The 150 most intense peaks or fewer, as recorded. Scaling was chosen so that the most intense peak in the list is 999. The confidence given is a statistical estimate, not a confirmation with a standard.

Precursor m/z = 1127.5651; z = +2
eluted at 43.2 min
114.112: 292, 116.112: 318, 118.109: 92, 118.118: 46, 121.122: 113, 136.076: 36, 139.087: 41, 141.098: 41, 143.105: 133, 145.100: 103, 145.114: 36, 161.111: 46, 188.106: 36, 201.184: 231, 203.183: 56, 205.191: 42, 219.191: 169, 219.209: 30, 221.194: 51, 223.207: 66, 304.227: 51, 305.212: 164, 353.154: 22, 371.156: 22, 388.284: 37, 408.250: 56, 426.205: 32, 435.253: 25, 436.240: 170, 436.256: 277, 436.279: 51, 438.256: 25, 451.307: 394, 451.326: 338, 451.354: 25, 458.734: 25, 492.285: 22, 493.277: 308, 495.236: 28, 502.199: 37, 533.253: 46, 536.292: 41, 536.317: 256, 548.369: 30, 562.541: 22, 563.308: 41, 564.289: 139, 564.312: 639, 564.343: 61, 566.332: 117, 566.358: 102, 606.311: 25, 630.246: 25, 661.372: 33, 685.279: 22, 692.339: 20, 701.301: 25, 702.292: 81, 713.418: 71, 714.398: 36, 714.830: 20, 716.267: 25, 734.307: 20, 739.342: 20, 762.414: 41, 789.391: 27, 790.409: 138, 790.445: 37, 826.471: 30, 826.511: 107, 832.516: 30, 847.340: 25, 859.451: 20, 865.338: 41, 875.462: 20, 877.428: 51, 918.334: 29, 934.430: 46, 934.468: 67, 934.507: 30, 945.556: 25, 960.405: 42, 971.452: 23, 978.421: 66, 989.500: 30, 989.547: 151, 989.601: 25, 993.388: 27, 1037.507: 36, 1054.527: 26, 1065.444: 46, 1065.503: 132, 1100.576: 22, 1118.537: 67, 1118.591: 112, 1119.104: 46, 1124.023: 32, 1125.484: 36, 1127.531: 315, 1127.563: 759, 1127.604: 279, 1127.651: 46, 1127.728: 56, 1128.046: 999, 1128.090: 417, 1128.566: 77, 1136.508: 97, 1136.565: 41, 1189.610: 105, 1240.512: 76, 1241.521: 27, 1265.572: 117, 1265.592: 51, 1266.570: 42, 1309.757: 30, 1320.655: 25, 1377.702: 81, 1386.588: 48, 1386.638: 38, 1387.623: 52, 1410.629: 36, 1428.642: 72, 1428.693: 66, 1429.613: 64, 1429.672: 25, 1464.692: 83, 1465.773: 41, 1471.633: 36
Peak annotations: 564.312 b3, 451.326 y1, 116.112 reporter, 493.277 b2, 114.112 reporter, 436.256 b1, 536.317 a3, 305.212 cleaved tag, 989.547 y5, 790.409 b5, 1065.503 b8, 1265.572 b10, 121.122 reporter, 1118.591 y6, 826.511 y4, 118.109 reporter, 1377.702 y9, 1428.642 b11, 713.418 y3, 934.468 b7, 1118.537 b9-18, 877.428 b6, 118.118 reporter, 1266.570 b10 iso1, 762.414 a5, 502.199 int(PESGM), 1037.507 a8, 136.076 imm Y, 1410.629 b11-18, 661.372 b4, 1320.655 y8, 1100.576 y6-18, 371.156 int(PESG)
ID: [iTRAQ8plex]-MGAPESGMAEYLFDK[iTRAQ8plex]
How sure: 99%
Mods: an iTRAQ 8-plex tag on the N-terminus and an iTRAQ 8-plex tag on K15; Chemical formula: C86[13C]14H156N22[15N]2O30S2; Mass error: -5.1 ppm; Intensity explained: 36%; Cleavages seen: 13 of 14; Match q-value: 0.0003; Taxon: Felis catus; Observed mass: 2253.116 Da; Order not fixed by the main ion series: F13-D14

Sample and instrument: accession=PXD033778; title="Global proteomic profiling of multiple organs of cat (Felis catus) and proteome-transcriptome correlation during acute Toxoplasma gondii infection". The sample was taken from Felis catus. Experimental condition: time: 7 days post-infection. The sample was digested using trypsin. The peptides were measured on TripleTOF 5600.